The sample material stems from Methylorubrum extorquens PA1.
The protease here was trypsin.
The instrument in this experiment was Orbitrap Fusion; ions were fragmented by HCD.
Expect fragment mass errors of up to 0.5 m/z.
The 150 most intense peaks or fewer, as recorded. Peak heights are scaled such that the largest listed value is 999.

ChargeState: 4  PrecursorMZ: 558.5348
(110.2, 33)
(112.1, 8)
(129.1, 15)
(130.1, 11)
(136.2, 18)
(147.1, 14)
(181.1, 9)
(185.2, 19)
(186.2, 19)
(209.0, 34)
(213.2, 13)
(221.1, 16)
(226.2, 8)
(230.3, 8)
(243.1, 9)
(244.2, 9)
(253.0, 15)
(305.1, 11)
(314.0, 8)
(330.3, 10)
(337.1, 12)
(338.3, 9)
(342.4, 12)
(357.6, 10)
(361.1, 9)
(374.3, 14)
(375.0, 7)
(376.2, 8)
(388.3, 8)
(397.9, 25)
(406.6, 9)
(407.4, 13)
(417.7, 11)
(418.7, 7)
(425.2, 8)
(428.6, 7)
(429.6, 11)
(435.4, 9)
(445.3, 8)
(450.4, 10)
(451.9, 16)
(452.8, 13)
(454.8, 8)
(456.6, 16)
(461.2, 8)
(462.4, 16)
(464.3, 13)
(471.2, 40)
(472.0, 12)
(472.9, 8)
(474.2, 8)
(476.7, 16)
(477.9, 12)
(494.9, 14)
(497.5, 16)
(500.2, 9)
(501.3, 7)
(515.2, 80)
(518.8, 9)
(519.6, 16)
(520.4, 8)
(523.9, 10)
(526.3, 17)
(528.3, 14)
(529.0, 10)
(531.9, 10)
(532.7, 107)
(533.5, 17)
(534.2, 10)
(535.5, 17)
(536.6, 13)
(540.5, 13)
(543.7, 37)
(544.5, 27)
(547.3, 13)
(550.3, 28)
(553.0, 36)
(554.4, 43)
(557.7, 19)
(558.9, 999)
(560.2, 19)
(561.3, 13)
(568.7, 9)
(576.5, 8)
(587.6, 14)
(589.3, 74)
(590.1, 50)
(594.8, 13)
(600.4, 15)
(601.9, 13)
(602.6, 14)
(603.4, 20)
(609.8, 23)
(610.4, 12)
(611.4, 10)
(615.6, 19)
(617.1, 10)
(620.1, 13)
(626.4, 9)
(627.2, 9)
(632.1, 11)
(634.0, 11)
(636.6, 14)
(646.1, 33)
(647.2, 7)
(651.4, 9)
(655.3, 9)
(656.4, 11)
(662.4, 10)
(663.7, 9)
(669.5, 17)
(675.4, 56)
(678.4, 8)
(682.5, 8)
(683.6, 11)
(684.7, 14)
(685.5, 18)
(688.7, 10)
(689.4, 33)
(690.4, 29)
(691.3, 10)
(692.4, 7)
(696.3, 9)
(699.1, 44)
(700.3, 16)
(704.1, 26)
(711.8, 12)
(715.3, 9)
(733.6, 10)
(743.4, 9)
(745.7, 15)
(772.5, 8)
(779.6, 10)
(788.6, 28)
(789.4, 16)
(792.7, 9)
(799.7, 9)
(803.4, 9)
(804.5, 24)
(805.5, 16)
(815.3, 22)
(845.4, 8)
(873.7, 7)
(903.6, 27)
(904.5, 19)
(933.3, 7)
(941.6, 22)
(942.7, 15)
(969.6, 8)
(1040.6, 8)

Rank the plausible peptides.
* HAEGGRADQAAIIHDSPVTGTK: 99%

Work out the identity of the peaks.
147.1 is y1 | 602.6 is y6 | 689.4 is y7 | 804.5 is y8 | 941.6 is y9 | 620.1 is y12^2+ | 675.4 is y20^3+ | 699.1 is y21^3+ | 209.0 is b2 | 497.5 is b10^2+ | 532.7 is b11^2+ | 589.3 is b12^2+ | 646.1 is b13^2+ | 515.2 is b15^3+ | 230.3 is y2-H2O | 388.3 is y4-H2O | 181.1 is a2 | 554.4 is parent-H2O^4+ | 110.2 is imm. H | 942.7 is y9 isotope